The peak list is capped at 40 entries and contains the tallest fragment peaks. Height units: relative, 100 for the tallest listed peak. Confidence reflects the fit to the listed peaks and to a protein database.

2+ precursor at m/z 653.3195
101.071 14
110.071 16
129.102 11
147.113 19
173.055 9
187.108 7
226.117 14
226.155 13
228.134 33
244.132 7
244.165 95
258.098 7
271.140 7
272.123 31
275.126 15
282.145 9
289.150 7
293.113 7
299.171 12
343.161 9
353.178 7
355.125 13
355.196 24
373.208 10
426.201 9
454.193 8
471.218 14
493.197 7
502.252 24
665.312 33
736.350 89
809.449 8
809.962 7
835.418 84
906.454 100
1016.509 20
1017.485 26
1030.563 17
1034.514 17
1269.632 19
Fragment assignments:
  147.113 y1
  244.165 y2
  373.208 y3
  502.252 y4
  665.312 y5
  736.350 y6
  835.418 y7
  906.454 y8
  1034.514 y9
  173.055 b2
  272.123 b3
  471.218 b5
  129.102 y1-H2O
  226.155 y2-H2O
  355.196 y3-H2O
  1016.509 y9-H2O
  1017.485 y9-NH3
  454.193 b5-NH3
  244.132 a3
  228.134 VQ internal
  293.113 YE internal
  299.171 VQA internal
  343.161 DVQ internal
  101.071 immonium Q
ID: GDVQAVAYEEPK (99%)
Modifications: none
Formula: C57H88N14O21
Monoisotopic mass: 1304.6248 Da
Precursor error: -0.3 ppm
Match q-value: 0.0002

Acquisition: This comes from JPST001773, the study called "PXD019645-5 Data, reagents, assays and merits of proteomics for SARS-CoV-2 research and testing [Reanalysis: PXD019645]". Digestion: trypsin. Spectra from Orbitrap Fusion Lumos.